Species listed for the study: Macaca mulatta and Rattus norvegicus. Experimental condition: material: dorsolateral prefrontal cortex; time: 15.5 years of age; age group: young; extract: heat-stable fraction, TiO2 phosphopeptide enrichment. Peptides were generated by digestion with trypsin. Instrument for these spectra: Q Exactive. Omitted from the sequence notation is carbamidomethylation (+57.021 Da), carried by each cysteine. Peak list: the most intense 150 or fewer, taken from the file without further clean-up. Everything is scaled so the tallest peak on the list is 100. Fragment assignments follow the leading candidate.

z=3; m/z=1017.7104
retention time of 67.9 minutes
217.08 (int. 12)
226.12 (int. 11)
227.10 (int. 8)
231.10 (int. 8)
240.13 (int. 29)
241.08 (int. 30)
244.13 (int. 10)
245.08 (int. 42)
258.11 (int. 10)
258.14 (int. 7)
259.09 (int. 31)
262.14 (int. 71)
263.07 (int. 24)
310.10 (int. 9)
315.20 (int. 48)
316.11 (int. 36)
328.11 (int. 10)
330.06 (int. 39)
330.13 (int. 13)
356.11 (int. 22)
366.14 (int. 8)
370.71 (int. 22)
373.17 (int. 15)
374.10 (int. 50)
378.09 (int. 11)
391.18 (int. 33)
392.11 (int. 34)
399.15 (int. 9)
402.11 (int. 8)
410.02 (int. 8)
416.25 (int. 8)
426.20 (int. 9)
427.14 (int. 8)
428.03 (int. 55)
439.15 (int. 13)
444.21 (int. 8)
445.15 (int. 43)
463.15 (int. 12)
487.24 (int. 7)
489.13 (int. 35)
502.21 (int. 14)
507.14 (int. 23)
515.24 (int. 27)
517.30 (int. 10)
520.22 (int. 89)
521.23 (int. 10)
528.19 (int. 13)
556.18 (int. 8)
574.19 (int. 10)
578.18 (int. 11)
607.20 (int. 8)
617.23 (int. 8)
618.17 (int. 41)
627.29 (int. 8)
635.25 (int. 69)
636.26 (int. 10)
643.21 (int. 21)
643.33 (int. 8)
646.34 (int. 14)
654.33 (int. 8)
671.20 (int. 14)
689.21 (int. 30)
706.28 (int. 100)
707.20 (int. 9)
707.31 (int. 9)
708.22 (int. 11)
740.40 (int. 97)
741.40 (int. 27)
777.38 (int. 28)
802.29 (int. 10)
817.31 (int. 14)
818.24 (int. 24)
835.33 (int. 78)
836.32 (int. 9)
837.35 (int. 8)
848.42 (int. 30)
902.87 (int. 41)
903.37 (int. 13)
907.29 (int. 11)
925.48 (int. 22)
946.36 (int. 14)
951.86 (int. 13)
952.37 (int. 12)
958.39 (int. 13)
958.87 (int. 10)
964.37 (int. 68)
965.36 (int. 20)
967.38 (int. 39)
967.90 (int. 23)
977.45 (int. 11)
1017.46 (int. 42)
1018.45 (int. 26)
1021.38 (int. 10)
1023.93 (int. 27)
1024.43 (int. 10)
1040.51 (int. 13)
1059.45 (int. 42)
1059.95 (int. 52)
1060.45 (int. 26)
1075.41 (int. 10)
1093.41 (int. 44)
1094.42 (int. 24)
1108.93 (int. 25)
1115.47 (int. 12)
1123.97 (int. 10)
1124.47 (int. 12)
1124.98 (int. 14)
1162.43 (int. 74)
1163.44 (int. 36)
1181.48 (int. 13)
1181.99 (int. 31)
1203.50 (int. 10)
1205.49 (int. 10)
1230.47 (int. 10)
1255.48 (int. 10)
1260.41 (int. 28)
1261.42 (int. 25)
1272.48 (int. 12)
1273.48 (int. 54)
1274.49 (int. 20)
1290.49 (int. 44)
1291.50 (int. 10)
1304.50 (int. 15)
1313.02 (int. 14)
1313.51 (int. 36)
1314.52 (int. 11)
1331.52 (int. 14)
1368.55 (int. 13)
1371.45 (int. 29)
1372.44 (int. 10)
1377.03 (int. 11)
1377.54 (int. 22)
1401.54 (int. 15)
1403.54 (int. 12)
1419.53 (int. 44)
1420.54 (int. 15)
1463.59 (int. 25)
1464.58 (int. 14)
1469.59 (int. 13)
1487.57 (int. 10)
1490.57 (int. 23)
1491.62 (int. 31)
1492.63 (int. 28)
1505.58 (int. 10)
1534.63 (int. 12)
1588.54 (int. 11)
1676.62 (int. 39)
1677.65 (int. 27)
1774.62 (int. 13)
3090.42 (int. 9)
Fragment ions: 262.14 y2 +DK | 391.18 y3 +E | 520.22 y4 +E | 635.25 y5 +D | 706.28 y6 +A | 835.33 y7 +E | 964.37 y8 +E | 1093.41 y9 +E | 1260.41 y10 +S[Phospho] | 1588.54 y13 +AEQ | 1774.62 y15 +GE | 951.86 y16^2 +K | 1230.47 y21^2 | 1490.57 y25^2 | 330.13 b3 +AEE | 445.15 b4 +D | 907.29 b8 | 1463.59 b13 | 1534.63 b14 +A | 244.13 y2-H2O | 373.17 y3-H2O | 502.21 y4-H2O | 617.23 y5-H2O | 817.31 y7-H2O | 946.36 y8-H2O | 1075.41 y9-H2O | 1162.43 y10-H3PO4 | 1290.49 y11-H3PO4 | 1371.45 y11-NH3 | 1419.53 y12-H3PO4 | 1676.62 y15-H3PO4 | 902.87 y16-H3PO4^2 | 967.38 y17-H3PO4^2 | 1023.93 y18-H3PO4^2 | 1059.45 y19-H3PO4^2 | 1123.97 y20-H3PO4^2 | 1181.48 y21-H3PO4^2 | 1377.03 y24-H3PO4^2 | 427.14 b4-H2O | 528.19 b5-CH4SO | 574.19 b5-H2O | 689.21 b6-H2O | 818.24 b7-H2O | 217.08 int ED-CO | 231.10 int EE-CO | 240.13 int EK-H2O | 241.08 int EE-H2O | 245.08 int ED | 258.11 int EQ | 258.14 int EK | 259.09 int EE | 263.07 int DM[Oxidation] | 316.11 int DEA | 374.10 int EDM[Oxidation]-H2O | 378.09 int DM[Oxidation]D | 392.11 int EDM[Oxidation] | 444.21 int EKGE | 463.15 int M[Oxidation]DEA | 507.14 int EDM[Oxidation]D | 521.23 y4 M+1 | 903.37 y16-H3PO4^2 M+1 | 965.36 y8 M+1 | 1024.43 y18-H3PO4^2 M+1 | 1059.95 y19-H3PO4^2 M+1 | 1060.45 y19-H3PO4^2 M+2 | 1094.42 y9 M+1 | 1124.47 y20-H3PO4^2 M+1 | 1124.98 y20-H3PO4^2 M+2 | 1163.44 y10-H3PO4 M+1 | 1181.99 y21-H3PO4^2 M+1 | 1261.42 y10 M+1 | 1291.50 y11-H3PO4 M+1 | 1377.54 y24-H3PO4^2 M+1 | 1420.54 y12-H3PO4 M+1 | 1464.58 b13 M+1
Ranked matches:
#1 AEEDM[Oxidation]DEAIEKGEAEQS[Phospho]EEEADEEDK (99%)
Chemical formula: C116H180N29O63PS
Precursor mass error: -4.5 ppm
Intensity explained: 60%
Cleavages seen: 18 of 25
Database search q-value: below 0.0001
Order taken from the database: D6-A8, I9-E10, G12-E13, E15-Q16, D25-K26